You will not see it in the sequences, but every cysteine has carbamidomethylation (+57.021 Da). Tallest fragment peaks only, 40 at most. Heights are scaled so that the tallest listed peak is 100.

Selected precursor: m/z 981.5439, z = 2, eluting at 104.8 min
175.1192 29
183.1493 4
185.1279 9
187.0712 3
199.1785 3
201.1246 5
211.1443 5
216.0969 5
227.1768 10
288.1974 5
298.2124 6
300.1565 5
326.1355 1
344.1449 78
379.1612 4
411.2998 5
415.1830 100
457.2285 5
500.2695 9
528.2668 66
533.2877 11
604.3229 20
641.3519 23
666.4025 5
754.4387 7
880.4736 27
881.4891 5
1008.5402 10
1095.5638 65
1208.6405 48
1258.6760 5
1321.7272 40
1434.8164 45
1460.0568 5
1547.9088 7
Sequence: DDIAIILLSQYIANMIR - secure, 99%
Mods: none
Formula: C88H148N22O26S
Explained intensity: 94%
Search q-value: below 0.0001
Neutral mass: 1961.073 Da
Stretches of unproven order: D1-I3, Y11-I12, N14-I16
Peak assignments:
y1: 175.1192
internal IA: 185.1279
internal LS: 201.1246
internal SQ: 216.0969
internal II: 227.1768
internal IAI: 298.2124
internal DIA: 300.1565
b3-H2O: 326.1355
b3: 344.1449
internal SQY: 379.1612
internal IAII: 411.2998
b4: 415.1830
a5: 500.2695
b5: 528.2668
y4: 533.2877
y5: 604.3229
b6: 641.3519
b7: 754.4387
y7: 880.4736
y8: 1008.5402
y9: 1095.5638
y10: 1208.6405
y11: 1321.7272
y12: 1434.8164
y13: 1547.9088

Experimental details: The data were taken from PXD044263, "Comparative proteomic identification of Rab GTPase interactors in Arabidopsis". The material is from Arabidopsis thaliana. Sample conditions: strain: Col-0; material: roots; treatment: naphthyl acetic acid; dose: 5 µM; time: 3 days after treatment (17 days growth); medium: 0.3x Murashige and Skoog, 1% sucrose, liquid; extract: anti-GFP co-immunoprecipitation of crosslinked microsomes. The digestion used trypsin. The measurements were made on Q Exactive.